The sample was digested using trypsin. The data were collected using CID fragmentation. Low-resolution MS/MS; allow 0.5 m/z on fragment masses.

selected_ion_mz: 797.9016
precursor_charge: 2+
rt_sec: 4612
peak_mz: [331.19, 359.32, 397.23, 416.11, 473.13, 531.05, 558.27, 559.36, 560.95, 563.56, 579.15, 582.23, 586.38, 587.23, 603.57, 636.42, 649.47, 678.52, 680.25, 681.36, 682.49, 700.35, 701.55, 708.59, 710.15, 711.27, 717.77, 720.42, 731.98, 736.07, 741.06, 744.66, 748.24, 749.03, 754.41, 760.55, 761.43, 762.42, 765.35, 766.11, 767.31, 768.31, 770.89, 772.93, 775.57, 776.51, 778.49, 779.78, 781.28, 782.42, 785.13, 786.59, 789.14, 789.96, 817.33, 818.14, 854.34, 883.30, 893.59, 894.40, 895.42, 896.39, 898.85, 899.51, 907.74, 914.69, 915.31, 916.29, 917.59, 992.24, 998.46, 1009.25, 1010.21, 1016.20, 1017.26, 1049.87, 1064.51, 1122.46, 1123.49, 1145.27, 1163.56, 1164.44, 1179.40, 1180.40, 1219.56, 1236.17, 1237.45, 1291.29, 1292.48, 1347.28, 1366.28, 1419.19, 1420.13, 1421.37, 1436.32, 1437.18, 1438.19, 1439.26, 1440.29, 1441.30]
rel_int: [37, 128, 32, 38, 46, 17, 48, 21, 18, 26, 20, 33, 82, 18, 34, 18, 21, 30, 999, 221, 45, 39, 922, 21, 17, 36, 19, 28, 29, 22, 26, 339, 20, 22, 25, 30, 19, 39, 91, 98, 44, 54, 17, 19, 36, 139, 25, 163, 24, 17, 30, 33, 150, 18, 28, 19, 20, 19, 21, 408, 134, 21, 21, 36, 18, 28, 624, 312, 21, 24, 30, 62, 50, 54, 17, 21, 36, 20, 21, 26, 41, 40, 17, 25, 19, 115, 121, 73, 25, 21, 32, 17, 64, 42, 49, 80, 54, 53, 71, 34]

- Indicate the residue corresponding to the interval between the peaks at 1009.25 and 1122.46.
  The peaks are 113.21 apart, matching leucine or isoleucine (L/I) with residue mass 113.08.

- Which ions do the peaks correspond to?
  m/z 331.19: a1
m/z 359.32: b1
m/z 416.11: b2
m/z 473.13: b3
m/z 558.27: a4
m/z 579.15: y4
m/z 586.38: b4
m/z 587.23: b4 13C
m/z 680.25: y5
m/z 681.36: y5 13C
m/z 701.55: b5
m/z 894.40: y7
m/z 895.42: y7 13C
m/z 915.31: b7
m/z 916.29: b7 13C
m/z 992.24: y8-NH3
m/z 998.46: b8-H2O
m/z 1009.25: y8
m/z 1010.21: y8 13C
m/z 1122.46: y9
m/z 1163.56: b9
m/z 1236.17: y11

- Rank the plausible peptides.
  [+229.1629]-EGGIDVDTFQER (prob. 0.99)

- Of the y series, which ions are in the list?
  y4, y5, y7, y8, y9 and y11.

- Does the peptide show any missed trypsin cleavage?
  None.